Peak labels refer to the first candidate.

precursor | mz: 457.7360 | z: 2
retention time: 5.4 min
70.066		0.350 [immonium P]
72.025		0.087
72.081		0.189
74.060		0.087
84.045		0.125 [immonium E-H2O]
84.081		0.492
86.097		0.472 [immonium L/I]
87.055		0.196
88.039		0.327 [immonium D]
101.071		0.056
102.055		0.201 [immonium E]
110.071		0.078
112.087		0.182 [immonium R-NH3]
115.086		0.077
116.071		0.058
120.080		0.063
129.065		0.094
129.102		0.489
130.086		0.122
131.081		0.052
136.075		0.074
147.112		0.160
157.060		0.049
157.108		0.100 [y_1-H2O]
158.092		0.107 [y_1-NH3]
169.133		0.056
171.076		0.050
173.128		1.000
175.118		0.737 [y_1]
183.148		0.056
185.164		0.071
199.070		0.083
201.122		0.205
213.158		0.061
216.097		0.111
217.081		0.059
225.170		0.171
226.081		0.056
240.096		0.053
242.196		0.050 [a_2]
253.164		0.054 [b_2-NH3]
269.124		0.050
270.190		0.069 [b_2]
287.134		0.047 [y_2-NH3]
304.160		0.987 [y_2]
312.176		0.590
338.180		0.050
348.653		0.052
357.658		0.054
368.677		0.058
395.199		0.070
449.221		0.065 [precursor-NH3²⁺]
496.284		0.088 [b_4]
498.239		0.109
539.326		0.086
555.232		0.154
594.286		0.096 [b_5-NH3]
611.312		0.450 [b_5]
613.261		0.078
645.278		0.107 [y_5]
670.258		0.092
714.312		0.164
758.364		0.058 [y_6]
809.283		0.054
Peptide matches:
1. RLPEDER | firm, 98%
PTMs: none
Chemical formula: C37H63N13O14
Explained intensity: 43%
Backbone bonds with an ion: 5 of 6
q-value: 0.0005
Source protein: Chlorite dismutase (cld2, A0A0K2GDB5)
Position in protein: 31-37
Taxon: Nitrospira moscoviensis
Residues whose order the peaks leave open: P3-E4

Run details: The sample was prepared from Nitrospira moscoviensis. Deep discovery proteomics of the nitrite-oxidizing bacterium Nitrospira moscoviensis grown on nitrite in a membrane bioreactor, to confirm expression of a genome-scale metabolic model. A soluble/whole-cell protein digest was split into 8 high pH reversed-phase fractions, and a membrane protein fraction was digested with five protease schemes; each was injected in duplicate. enzyme=trypsin. The mass spectrometer used for acquisition was Q Exactive.